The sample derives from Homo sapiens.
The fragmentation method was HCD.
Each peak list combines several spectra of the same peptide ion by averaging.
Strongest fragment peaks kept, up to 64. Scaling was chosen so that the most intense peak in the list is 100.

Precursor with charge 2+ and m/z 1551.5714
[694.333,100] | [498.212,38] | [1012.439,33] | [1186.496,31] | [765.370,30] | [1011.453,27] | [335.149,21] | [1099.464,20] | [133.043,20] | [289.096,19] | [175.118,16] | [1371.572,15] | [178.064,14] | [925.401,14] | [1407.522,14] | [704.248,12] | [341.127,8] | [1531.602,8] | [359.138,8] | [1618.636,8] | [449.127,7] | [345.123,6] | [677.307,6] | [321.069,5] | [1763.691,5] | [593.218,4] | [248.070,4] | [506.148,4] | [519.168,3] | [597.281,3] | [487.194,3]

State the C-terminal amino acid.
Arginine, written R.

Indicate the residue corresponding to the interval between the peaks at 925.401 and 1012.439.
The step is 87.038; serine (S) has residue mass 87.032 and matches it.

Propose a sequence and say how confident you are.
C[Carbamidomethyl]QPTC[Carbamidomethyl]C[Carbamidomethyl]GQTSC[Carbamidomethyl]GSSC[Carbamidomethyl]GQSSSC[Carbamidomethyl]APVYC[Carbamidomethyl]R, 0.99

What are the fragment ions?
a1+ 133.043, y1+ 175.118, int. SC[Carbamidomethyl] 248.070, b2+ 289.096, int. C[Carbamidomethyl]C[Carbamidomethyl] 321.069, y2+ 335.149, int. PTC[Carbamidomethyl]-H2O 341.127, int. PTC[Carbamidomethyl] 359.138, b4+ 487.194, y3+ 498.212, int. C[Carbamidomethyl]C[Carbamidomethyl]GQ 506.148, int. PTC[Carbamidomethyl]C[Carbamidomethyl] 519.168, y4+ 597.281, y5-NH3+ 677.307, y5+ 694.333, int. PTC[Carbamidomethyl]C[Carbamidomethyl]GQ 704.248, y6+ 765.370, y7+ 925.401, y8+ 1012.439, y9+ 1099.464, y10+ 1186.496, y12+ 1371.572, y25++ 1407.522, y13+ 1531.602, y14+ 1618.636

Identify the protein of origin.
Keratin-associated protein 9-8 (KRTAP9-8, Q9BYQ0), residues 76 to 102.

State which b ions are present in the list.
b2 and b4.

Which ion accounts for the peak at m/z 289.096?
mz=289.096; ion=b2+; description=the first 2 residues (CQ), charge 1+

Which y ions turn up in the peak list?
y1, y2, y3, y4, y5, y6, y7, y8, y9, y10, y12, y13, y14 and y25.